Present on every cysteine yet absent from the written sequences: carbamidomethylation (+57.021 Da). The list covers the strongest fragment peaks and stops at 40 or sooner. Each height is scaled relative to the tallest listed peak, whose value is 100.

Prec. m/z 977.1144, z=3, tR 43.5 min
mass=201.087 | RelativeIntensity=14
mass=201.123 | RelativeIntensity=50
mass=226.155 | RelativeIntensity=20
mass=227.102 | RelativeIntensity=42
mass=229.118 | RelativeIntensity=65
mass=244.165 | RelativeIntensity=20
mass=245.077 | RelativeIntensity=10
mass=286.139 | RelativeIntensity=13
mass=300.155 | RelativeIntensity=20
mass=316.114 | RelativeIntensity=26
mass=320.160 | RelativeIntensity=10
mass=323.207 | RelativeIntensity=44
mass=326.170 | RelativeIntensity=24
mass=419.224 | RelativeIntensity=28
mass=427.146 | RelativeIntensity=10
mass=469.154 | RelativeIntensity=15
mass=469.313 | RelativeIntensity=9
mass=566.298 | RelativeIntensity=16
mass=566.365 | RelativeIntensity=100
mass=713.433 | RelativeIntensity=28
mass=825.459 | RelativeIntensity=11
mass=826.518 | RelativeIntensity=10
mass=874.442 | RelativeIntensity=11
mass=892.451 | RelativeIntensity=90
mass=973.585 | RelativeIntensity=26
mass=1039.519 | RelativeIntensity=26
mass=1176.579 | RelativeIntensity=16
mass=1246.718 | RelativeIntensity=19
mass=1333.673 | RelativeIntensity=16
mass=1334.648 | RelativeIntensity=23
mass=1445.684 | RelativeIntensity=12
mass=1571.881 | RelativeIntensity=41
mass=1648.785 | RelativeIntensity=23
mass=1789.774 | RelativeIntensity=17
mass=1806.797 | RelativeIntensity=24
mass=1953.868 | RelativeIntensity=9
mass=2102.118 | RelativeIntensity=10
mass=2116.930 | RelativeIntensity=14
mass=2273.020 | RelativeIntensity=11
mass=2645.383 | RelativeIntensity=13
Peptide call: VEAEDLGVYYCFQGSHFPYTFGGGTK
Estimated confidence: very likely, 90%
Next best: none
Calculated mass: 2928.3065 Da
Intensity explained: 27%
Bonds covered: 7 of 25
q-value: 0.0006
Order not fixed by the main ion series: V1-E2, E4-L6, G7-V8, Y10-T20, G22-K26
Fragment annotation: 419.224 [y5] | 566.298 [y6] | 1953.868 [y17] | 2116.930 [y18] | 2273.020 [y20] | 229.118 [b2] | 300.155 [b3] | 201.123 [a2] | 286.139 [int. DLG] | 316.114 [int. AED] | 320.160 [int. GVY]

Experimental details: The proteins were cleaved with trypsin. The instrument was Q Exactive.